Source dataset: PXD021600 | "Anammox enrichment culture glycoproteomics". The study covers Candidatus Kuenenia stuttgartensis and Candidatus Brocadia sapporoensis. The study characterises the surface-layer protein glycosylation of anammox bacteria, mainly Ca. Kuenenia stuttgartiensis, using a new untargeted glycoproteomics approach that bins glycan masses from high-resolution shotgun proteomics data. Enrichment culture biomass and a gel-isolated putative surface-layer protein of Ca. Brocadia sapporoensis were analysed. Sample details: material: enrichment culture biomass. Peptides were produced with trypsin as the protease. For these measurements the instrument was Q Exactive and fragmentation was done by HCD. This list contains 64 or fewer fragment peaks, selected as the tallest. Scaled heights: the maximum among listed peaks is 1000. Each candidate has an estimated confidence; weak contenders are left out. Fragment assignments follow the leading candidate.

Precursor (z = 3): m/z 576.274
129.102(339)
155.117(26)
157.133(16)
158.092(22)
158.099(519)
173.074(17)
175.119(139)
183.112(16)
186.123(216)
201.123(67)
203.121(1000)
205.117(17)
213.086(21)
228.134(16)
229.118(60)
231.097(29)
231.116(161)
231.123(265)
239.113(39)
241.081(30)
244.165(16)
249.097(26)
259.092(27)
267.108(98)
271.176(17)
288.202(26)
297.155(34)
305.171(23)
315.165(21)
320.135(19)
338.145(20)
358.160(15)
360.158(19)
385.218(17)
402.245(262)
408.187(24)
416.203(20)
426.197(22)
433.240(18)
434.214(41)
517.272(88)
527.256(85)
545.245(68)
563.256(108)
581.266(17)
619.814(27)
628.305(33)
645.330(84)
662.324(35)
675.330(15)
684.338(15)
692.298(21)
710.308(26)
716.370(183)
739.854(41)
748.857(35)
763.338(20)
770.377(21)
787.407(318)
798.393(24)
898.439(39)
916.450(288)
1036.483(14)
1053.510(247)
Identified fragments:
ion	m/z
a2	203.121
y7	787.407
y8	916.450
y3	402.245
y9	1053.510
int. GK	186.123
y6	716.370
b2	231.116
y1	175.119
int. HE	267.108
y4	517.272
y9^2	527.256
y5	645.330
int. VE-CO	201.123
int. VE	229.118
y13-H2O^2	739.854
int. HE-CO	239.113
y8-H2O	898.439
y13^2	748.857
int. EGK-H2O	297.155
y5-NH3	628.305
int. EE-H2O	241.081
int. EE-CO	231.097
int. EE	259.092
y11^2	619.814
y2	288.202
int. HE-H2O	249.097
y14^2	798.393
y1-NH3	158.092
y7-NH3	770.377
int. EGK	315.165
int. HEA	338.145
b3	360.158
int. HEA-H2O	320.135
y2-NH3	271.176
y3-NH3	385.218
int. NL	228.134
int. VEE	358.160
y12^2	684.338
y12-H2O^2	675.330
y9-NH3	1036.483
Peptide call: MVEEGKHEAAQDNLR (near certain, 99%)
Modifications: none; Formula: C70H115N23O26S; Calculated mass: 1725.8104 Da; Intensity explained: 70%; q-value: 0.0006